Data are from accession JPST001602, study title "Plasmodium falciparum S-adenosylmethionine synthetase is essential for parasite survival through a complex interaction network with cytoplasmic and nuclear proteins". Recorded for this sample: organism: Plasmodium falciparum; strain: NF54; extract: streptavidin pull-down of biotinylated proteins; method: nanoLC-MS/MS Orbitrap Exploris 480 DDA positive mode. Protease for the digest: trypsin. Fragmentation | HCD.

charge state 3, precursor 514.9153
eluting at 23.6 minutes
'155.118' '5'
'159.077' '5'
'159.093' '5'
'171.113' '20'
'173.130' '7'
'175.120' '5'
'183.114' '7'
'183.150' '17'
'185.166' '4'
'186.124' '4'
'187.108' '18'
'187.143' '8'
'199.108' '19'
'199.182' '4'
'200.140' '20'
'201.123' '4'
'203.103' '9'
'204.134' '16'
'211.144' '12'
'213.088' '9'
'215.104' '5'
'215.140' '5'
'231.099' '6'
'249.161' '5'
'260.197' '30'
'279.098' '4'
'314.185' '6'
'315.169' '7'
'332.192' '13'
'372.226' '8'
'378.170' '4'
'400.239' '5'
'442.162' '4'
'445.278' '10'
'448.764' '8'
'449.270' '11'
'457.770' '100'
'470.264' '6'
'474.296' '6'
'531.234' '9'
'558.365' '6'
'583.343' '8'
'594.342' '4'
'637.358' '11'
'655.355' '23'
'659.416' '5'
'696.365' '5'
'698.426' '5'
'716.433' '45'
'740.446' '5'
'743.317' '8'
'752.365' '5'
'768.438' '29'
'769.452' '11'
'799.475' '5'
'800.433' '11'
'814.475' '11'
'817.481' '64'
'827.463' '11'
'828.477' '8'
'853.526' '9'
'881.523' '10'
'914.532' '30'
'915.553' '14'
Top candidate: KQNC[+57.0215]PDYYDVIK (prob. 0.90)
Modifications: carbamidomethylation on C4
Formula: C68H103N17O22S
Precursor mass error: +3.7 ppm
Cleavages seen: 5 of 11
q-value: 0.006
Measured neutral mass: 1541.724 Da
Order taken from the database: K1-C4, P5-D6, D9-V10, I11-K12
Peak labels: 260.197 -> y2, 474.296 -> y4, 531.234 -> b4, 637.358 -> y5, 743.317 -> b6, 800.433 -> y6
Probably mixed in: IPTGTLIQGK, 2+, precursor 514.31. Ions: 204.134 -> y2, 211.144 -> b2, 332.192 -> y3, 445.278 -> y4, 470.264 -> b5, 558.365 -> y5, 583.343 -> b6, 716.433 -> y7, 817.481 -> y8, 914.532 -> y9